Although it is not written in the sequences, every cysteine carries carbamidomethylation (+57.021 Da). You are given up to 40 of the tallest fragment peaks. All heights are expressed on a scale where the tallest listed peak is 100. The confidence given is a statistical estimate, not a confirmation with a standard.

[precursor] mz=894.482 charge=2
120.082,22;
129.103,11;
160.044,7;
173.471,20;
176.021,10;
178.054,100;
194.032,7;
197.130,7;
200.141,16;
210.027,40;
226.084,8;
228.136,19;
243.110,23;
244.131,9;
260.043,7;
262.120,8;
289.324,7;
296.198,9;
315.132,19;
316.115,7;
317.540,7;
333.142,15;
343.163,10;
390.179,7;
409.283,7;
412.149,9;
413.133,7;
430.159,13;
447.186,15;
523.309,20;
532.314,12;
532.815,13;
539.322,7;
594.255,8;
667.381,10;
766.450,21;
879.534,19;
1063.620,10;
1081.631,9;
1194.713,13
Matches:
- NLDKPVVITTLFNQGE (confidence 99%)
PTMs: none; Cleavages seen: 9 of 15; Measured neutral mass: 1786.949 Da; Order not shown by the fragments: N1-L2, K4-V6, Q14-E16
Interpreted peaks:
120.082: Imm-F
197.130: int PV
200.141: a(2)
228.136: b(2)
243.110: int NQ
244.131: int DK
262.120: int FN
296.198: int PVV
315.132: y(3)-H2O
316.115: y(3)-NH3
333.142: y(3)
343.163: b(3)
390.179: int FNQ
409.283: int PVVI
430.159: y(4)-NH3
447.186: y(4)
532.314: b(10)-H2O²⁺
532.815: b(10)-H2O²⁺ 13C
594.255: y(5)
667.381: b(6)
766.450: b(7)
879.534: b(8)
1063.620: b(10)-H2O
1081.631: b(10)
1194.713: b(11)

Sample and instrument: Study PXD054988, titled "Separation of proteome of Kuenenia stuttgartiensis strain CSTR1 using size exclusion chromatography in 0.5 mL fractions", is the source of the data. Sampled organism(s): Candidatus Kuenenia stuttgartensis. Sample conditions: run type: fraction series; strain: CSTR1; material: cell extract; extract: size exclusion fraction F3 (0.5 mL); fraction: F3. The digest was prepared with trypsin. Fragment spectra were generated by HCD and measured on Orbitrap Fusion.